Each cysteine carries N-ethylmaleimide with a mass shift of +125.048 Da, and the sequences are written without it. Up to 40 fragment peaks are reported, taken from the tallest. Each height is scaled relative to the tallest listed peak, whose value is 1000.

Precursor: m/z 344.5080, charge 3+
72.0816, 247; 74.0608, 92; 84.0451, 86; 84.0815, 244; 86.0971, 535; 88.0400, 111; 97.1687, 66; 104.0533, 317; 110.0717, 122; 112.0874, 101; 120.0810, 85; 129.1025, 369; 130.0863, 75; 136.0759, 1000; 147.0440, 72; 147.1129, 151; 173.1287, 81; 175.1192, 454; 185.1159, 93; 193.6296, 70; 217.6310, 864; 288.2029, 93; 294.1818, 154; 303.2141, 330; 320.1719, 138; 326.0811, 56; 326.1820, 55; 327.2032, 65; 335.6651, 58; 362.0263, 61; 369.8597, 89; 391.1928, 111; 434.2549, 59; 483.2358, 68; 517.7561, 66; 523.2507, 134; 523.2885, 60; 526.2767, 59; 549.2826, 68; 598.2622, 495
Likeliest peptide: RYYDMKR [0.99]
PTMs: none; Formula: C45H70N14O12S; Theoretical neutral mass: 1030.5018 Da; Precursor mass error: +0.3 ppm; Backbone bonds with an ion: 5 of 6; Precursor neutral mass: 1030.502 Da
Assigned peaks: 136.0759 (immonium Y), 217.6310 (y3 2+), 598.2622 (b4), 175.1192 (y1), 303.2141 (y2), 104.0533 (immonium M), 84.0815 (immonium K-NH3), 320.1719 (b2), 88.0400 (immonium D), 112.0874 (immonium R-NH3), 549.2826 (y4), 483.2358 (b3), 434.2549 (y3)

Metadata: The material is from Drosophila melanogaster. Conditions of this sample: strain: S2R+; material: cells; genotype: control knockdown (lacZ dsRNA). The protease here was trypsin. Measured on Q Exactive Plus (HCD).